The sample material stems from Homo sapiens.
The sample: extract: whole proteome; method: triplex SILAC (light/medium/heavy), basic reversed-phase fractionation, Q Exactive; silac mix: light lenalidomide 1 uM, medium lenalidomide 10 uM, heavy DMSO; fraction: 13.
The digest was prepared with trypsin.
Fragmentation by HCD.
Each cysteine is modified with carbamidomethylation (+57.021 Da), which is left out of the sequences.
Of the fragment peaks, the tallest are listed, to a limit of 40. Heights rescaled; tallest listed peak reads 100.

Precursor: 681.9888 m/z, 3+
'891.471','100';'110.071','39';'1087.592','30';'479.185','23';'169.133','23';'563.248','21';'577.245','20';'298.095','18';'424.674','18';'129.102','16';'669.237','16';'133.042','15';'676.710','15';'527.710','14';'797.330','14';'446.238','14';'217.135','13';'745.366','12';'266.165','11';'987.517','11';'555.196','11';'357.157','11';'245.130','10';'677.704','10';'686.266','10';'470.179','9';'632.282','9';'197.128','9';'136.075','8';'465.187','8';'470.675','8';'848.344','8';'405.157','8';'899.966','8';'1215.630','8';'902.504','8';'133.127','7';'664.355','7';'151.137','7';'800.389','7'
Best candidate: HCQENKCPVPFCLNIK
Assignment confidence: very likely, 90%
Other candidates: none found
PTMs: only the fixed ones; Calculated mass: 2042.9489 Da; Error: -2.1 ppm; Cleavages seen: 7 of 15; Measured neutral mass: 2042.945 Da
Ion assignments: 891.471 is y7, 446.238 is y7²⁺, 1087.592 is y9, 298.095 is b2, 555.196 is b4, 669.237 is b5, 797.330 is b6, 479.185 is b7²⁺, 527.710 is b8²⁺, 577.245 is b9²⁺, 129.102 is y1-H2O, 470.179 is b7-H2O²⁺, 470.675 is b7-NH3²⁺, 169.133 is internal PV-CO, 197.128 is internal PV, 357.157 is internal CPV, 405.157 is internal PFC, 632.282 is internal PFCLN, 745.366 is internal PFCLNI, 110.071 is imm. H, 133.042 is imm. C(cam)